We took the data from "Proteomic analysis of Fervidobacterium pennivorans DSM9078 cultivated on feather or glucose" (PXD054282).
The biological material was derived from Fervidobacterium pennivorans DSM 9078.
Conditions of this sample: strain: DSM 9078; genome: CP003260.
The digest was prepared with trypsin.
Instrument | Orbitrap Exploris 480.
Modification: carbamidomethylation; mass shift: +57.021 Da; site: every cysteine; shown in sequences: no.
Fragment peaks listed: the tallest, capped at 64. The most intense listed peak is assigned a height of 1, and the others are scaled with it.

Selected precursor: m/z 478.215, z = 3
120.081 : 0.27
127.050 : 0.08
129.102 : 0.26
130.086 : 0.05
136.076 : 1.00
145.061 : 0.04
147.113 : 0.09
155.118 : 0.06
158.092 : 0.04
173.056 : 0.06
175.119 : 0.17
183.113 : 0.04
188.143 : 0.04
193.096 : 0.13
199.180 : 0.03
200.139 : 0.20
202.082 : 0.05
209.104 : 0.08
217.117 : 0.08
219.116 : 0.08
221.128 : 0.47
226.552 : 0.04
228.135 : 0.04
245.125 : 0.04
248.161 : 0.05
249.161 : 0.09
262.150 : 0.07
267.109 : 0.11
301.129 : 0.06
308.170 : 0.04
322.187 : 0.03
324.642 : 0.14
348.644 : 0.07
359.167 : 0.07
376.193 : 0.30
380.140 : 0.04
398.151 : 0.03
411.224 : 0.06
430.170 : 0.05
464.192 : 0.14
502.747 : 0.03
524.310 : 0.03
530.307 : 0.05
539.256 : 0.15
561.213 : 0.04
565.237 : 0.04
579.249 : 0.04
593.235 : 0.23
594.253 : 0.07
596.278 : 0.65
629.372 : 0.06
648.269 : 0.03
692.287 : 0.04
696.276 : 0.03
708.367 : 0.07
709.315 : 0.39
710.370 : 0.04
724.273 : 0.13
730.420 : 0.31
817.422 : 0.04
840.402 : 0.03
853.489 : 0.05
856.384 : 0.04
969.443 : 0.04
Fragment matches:
175.119  y1
262.150  y2
376.193  y3
539.256  y4
596.278  y5
840.402  y7
969.443  y8
464.192  b3
593.235  b4
724.273  b5
158.092  y1-17
245.125  y2-17
359.167  y3-17
579.249  y5-17
565.237  a4
696.276  a5
202.082  int NS
267.109  int HE
301.129  int YH
380.140  int HEM-18
398.151  int HEM
430.170  int YHE
561.213  int YHEM
136.076  immonium Y
Top candidate: YYHEMIGYNSR - secure, 99%
Organism: Fervidobacterium pennivorans
Order not fixed by the main ion series: Y1-H3